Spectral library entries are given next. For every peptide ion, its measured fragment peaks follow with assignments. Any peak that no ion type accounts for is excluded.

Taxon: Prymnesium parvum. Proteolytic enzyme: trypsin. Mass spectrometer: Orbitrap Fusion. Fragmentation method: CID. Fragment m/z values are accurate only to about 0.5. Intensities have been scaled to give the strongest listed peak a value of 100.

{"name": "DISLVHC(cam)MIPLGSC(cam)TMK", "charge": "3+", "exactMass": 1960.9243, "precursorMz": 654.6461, "m_z": [201.1, 211.2, 447.2, 510.3, 521.2, 535.3, 539.3, 584.3, 626.3, 640.2, 683.3, 717.9, 796.3, 893.5, 894.4, 956.5, 1069.6], "int": [7.9, 3.7, 85.2, 3.5, 19.8, 40.8, 5.4, 13.2, 9.0, 31.1, 36.4, 14.1, 8.0, 100.0, 72.0, 25.6, 58.8], "annotation": ["a2", "b2-H2O", "y8 2+", "b5-H2O", "y4-H2O", "b9 2+", "y4", "b10 2+", "y5", "b11 2+", "y6", "y12 2+", "y7", "y8", "y8 isotope", "b8", "b9"]}
Conf.: 99%